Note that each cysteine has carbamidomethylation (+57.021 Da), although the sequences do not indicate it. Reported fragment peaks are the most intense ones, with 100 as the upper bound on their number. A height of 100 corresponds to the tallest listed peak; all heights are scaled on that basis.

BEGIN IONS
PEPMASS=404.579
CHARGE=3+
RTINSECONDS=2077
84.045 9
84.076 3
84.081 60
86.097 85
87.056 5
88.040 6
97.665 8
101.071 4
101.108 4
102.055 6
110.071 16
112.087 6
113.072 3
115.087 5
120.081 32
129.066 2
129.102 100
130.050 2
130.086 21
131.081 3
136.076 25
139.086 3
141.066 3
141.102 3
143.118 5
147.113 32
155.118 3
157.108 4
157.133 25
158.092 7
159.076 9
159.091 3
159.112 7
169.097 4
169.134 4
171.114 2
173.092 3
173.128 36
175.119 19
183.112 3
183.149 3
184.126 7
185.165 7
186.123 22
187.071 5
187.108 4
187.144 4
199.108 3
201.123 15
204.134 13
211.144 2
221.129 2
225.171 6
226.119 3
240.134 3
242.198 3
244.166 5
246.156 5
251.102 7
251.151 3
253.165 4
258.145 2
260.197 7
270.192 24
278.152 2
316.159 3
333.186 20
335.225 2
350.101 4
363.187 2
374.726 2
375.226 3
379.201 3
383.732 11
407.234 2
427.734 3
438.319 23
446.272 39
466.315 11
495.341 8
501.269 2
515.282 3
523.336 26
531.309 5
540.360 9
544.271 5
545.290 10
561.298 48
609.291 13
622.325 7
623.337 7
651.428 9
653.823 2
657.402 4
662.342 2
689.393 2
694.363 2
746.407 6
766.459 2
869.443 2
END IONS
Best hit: RLPVGKDISAR [99%]
PTMs: none | Calculated monoisotopic mass: 1210.7146 Da | Bonds covered: 9 of 10 | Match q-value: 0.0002 | Observed mass: 1210.715 Da | Order not shown by the fragments: R1-L2
Peak annotations:
* 175.119 = y1
* 246.156 = y2
* 333.186 = y3
* 446.272 = y4
* 561.298 = y5
* 689.393 = y6
* 270.192 = b2
* 184.126 = b3²⁺
* 466.315 = b4
* 523.336 = b5
* 651.428 = b6
* 766.459 = b7
* 383.732 = b7²⁺
* 157.108 = y1-H2O
* 158.092 = y1-NH3
* 316.159 = y3-NH3
* 544.271 = y5-NH3
* 253.165 = b2-NH3
* 374.726 = b7-H2O²⁺
* 242.198 = a2
* 438.319 = a4
* 495.341 = a5
* 84.081 = imm K-NH3
* 86.097 = imm L/I
* 88.040 = imm D
* 101.108 = imm K
* 112.087 = imm R-NH3

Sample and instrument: Experimental condition: organism: Homo sapiens; material: dental calculus (archaeological). The digesting enzyme was trypsin. MS/MS on Q Exactive Plus, fragmentation by HCD.